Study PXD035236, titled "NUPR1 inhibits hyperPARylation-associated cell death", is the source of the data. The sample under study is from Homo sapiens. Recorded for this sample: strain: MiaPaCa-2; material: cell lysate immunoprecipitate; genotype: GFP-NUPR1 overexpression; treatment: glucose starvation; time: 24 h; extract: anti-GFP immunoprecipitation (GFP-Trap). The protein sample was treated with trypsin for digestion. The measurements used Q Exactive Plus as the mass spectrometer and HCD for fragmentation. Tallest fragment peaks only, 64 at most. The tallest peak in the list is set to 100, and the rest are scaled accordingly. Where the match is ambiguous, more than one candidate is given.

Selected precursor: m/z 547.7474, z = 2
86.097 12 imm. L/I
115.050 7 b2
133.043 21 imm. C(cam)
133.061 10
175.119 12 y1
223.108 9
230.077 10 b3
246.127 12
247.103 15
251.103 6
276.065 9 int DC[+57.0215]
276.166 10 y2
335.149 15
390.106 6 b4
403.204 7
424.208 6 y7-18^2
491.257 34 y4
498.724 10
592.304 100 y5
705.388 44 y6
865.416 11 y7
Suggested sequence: GGDC[+57.0215]LTSQTR [0.99]
PTMs: carbamidomethylation on C4 | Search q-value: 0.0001 | Source protein: DnaJ homolog subfamily C member 10 (DNAJC10, Q8IXB1) | Observed mass: 1093.480 Da